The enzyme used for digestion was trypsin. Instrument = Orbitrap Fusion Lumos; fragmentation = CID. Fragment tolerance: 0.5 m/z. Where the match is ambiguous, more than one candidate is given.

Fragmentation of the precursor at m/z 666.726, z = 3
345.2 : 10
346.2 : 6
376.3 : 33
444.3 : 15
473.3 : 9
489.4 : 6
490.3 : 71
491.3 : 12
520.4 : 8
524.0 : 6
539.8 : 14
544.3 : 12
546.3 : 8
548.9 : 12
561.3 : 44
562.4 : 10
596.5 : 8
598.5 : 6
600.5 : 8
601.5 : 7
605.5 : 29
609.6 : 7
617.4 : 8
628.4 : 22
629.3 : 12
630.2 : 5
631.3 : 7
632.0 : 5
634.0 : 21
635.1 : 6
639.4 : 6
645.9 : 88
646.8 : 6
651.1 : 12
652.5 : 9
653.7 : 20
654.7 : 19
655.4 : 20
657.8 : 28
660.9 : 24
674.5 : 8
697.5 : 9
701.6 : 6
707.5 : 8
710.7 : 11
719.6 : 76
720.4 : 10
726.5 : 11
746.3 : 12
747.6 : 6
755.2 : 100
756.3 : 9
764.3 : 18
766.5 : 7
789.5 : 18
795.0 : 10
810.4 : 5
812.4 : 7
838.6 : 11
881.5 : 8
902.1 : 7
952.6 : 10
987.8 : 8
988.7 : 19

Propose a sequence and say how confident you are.
1. (+229.16)-TLPSPLNSGLDLANK(+229.16) (confidence 0.99)

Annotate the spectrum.
m/z 376.3: y1+
m/z 490.3: y2+
m/z 561.3: y3+
m/z 674.5: y4+
m/z 789.5: y5+
m/z 524.0: y8++
m/z 444.3: b2+
m/z 628.4: b4+
m/z 838.6: b6+
m/z 952.6: b7+
m/z 520.4: b8++
m/z 548.9: b9++
m/z 605.5: b10++
m/z 719.6: b12++
m/z 755.2: b13++
m/z 473.3: y2-NH3+
m/z 544.3: y3-NH3+
m/z 707.5: b5-H2O+
m/z 539.8: b9-H2O++
m/z 596.5: b10-H2O++
m/z 660.9: p-H2O+++
m/z 491.3: y2+ isotope
m/z 562.4: y3+ isotope
m/z 629.3: b4+ isotope

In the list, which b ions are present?
b2, b4, b6, b7, b8, b9, b10, b12 and b13.

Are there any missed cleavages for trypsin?
Zero.

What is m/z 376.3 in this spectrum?
For m/z 376.3, the assignment is y1+: the last residue (K), charge 1+.